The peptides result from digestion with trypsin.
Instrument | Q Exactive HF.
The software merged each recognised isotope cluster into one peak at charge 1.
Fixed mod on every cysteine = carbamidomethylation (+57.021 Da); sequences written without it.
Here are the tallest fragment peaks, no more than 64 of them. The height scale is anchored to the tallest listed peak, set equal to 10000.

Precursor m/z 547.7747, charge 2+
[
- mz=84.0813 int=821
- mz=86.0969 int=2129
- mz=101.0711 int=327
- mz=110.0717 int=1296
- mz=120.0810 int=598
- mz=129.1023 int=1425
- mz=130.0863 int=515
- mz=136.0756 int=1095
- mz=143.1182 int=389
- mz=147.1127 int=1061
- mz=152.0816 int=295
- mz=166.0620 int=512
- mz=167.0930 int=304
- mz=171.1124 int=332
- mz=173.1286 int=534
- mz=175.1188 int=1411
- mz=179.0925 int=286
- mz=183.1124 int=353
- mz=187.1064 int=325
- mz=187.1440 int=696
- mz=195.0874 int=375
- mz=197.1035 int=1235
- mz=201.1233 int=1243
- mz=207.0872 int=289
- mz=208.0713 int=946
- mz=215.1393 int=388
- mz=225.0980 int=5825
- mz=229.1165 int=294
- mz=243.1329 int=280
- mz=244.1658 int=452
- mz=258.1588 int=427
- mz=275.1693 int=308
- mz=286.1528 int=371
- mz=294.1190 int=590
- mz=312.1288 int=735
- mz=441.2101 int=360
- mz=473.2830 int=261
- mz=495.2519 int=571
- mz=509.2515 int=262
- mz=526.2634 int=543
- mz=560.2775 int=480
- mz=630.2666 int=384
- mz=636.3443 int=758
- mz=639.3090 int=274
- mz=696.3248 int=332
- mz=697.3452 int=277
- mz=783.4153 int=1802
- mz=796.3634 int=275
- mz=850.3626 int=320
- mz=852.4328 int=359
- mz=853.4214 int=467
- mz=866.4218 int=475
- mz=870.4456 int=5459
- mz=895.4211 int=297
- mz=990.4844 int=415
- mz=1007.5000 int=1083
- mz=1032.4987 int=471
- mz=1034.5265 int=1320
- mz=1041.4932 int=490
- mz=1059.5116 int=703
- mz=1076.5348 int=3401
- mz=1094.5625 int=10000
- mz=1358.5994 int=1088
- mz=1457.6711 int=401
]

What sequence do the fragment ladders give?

The precursor, m/z 547.7747 with charge state 2+, has neutral mass 1093.535 Da.

From the C-terminus, the y series, with water plus one proton (19.018) as its origin:
y1 175.1188: +156.1010 = R
y ion 473.2830: +298.1642 = a gap that this step does not resolve
y ion 636.3443: +163.0613 = Y
y ion 783.4153: +147.0710 = F
y ion 870.4456: +87.0303 = S
y ion 1007.5000: +137.0544 = H
Subtract the last y ion from the whole peptide (MH+): 87.04 = S

b ions read from the N-terminal end; the starting point is a proton (1.007):
b2 225.0980: +224.0907 = possibly H + S
b3 312.1288: +87.0308 = S

Result: SHSFY{298.1642}R, incomplete where a mass is shown.

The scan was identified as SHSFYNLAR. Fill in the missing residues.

298.1642: NLA, 298.164 by calculation
Whole peptide: calculated 1093.530 Da, measured 1093.535.

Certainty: high
Fragment annotation: 86.10 = imm(L/I); 110.07 = imm(H); 120.08 = imm(F); 136.08 = imm(Y); 175.12 = y1; 197.10 = a2; 207.09 = b2-H2O; 225.10 = b2; 294.12 = b3-H2O; 312.13 = b3; 473.28 = y4; 495.25 = y8-H2O++; 636.34 = y5; 783.42 = y6; 852.43 = y7-H2O; 853.42 = y7-NH3; 870.45 = y7; 990.48 = y8-NH3; 1007.50 = y8